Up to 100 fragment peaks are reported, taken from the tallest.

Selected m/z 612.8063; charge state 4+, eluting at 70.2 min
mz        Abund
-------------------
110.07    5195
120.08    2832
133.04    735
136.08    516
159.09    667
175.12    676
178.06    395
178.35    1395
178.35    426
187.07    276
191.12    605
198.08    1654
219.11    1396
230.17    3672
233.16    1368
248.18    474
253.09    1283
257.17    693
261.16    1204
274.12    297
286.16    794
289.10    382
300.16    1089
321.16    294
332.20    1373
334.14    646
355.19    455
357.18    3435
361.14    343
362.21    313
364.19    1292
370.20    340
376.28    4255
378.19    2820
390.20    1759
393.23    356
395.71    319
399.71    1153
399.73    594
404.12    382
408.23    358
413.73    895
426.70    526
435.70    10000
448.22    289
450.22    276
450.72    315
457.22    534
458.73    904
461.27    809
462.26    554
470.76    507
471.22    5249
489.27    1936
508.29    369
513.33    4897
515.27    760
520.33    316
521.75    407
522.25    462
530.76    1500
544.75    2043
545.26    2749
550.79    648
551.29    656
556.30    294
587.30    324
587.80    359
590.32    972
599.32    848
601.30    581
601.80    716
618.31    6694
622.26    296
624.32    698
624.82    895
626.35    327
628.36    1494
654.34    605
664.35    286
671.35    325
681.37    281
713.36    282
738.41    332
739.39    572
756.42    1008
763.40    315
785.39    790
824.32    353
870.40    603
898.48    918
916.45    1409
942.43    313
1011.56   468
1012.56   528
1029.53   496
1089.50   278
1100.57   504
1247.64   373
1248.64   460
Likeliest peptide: [TMT6plex]-C[Carbamidomethyl]VEHDAFIFALC[Carbamidomethyl]QDHK[TMT6plex]
Match confidence: very high, 99%
Modified residues: a TMT 6/10/11-plex tag on the N-terminus, carbamidomethylation on C1, carbamidomethylation on C12 and a TMT 6/10/11-plex tag on K16; Chemical formula: C103[13C]8H168N26[15N]2O30S2; Monoisotopic mass: 2447.2132 Da; Mass error: -7.0 ppm; Backbone bonds with an ion: 15 of 15; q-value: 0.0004; Observed mass: 2447.196 Da; Peptide ends: one end was not made by the enzyme; Residues the ladder does not order: none
Fragment matches: 110.07 (immonium H); 120.08 (immonium F); 133.04 (immonium C(cam)); 187.07 (int(DA)); 191.12 (int(AF-CO)); 219.11 (int(AF)); 230.17 (intact tag); 233.16 (int(FI-CO)); 253.09 (int(HD)); 257.17 (y2++); 261.16 (int(FI)); 274.12 (int(LC[Carbamidomethyl])); 289.10 (int(C[Carbamidomethyl]Q)); 332.20 (int(AFI)); 334.14 (int(DAF)); 362.21 (a1); 370.20 (y4-NH3++); 376.28 (y1); 378.19 (b4++); 390.20 (b1); 404.12 (int(C[Carbamidomethyl]QD)); 408.23 (int(FIF)); 426.70 (b5-H2O++); 435.70 (b5++); 450.22 (y5-NH3++); 450.72 (y5-NH3++ M+1); 458.73 (y5++); 461.27 (a2); 471.22 (b6++); 489.27 (b2); 513.33 (y2); 515.27 (y6++); 544.75 (b7++); 545.26 (b7++ M+1); 550.79 (y7++); 551.29 (y7++ M+1); 590.32 (a3); 601.30 (b8++); 601.80 (b8++ M+1); 618.31 (b3); 624.32 (y8++); 624.82 (y8++ M+1); 628.36 (y3); 738.41 (y4-H2O); 739.39 (y4-NH3); 756.42 (y4); 870.40 (b5); 916.45 (y5); 1029.53 (y6); 1100.57 (y7); 1247.64 (y8); 1248.64 (y8 M+1)

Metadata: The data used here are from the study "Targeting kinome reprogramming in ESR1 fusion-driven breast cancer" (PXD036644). Species listed for the study: Homo sapiens and Mus musculus. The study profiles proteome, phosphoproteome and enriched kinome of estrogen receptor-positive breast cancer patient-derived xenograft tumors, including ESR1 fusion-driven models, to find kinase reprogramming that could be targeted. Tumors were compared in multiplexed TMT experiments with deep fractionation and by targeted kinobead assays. Sample details: material: patient-derived xenograft tumor; clinical group: ER-positive breast cancer; fraction: 04. enzyme=trypsin. Precursors were fragmented using HCD; instrument: LTQ Orbitrap.